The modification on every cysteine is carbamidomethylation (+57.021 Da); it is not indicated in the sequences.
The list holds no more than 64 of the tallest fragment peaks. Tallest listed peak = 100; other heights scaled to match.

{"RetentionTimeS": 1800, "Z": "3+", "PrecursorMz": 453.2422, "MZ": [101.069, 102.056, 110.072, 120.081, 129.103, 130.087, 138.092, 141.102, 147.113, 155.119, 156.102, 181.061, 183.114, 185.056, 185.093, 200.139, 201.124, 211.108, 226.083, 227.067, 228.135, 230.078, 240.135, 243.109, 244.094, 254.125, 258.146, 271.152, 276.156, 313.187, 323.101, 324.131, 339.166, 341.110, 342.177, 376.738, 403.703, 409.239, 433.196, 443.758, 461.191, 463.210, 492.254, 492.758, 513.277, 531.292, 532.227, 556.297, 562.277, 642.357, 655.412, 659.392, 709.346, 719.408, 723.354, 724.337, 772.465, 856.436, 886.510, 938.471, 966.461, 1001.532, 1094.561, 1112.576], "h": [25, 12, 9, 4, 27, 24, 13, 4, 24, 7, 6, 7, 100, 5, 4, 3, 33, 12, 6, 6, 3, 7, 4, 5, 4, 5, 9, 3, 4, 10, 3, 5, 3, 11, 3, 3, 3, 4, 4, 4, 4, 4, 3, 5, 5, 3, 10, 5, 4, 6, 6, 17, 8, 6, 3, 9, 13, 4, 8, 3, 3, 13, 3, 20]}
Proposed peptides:
  EVQDNLNRLEK (0.99)
Chemical formula: C56H96N18O21
Precursor mass error: +3.7 ppm
Cleavages seen: 6 of 10
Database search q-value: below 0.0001
Protein: Pyruvate, phosphate dikinase (ppdK, A0A0B7GVS2)
Position in protein: 70-80
Observed mass: 1356.705 Da
Peak assignments: 201.124 a2; 129.103 y1-H2O; 147.113 y1; 130.087 y1-NH3; 1112.576 y9-NH3; 659.392 y5; 1001.532 y8; 772.465 y6; 102.056 a1; 211.108 b2-H2O; 258.146 y2-H2O; 886.510 y7; 642.357 y5-NH3; 513.277 internal NRLE; 556.297 y9-H2O++; 492.758 y8-NH3++; 276.156 y2; 443.758 y7++; 339.166 b3-H2O; 342.177 internal NLN

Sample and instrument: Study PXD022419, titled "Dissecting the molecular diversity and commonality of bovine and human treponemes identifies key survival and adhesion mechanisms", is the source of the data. Sample conditions: material: cell pellet. The peptides come from proteins digested with trypsin. The mass spectrometer was Q Exactive.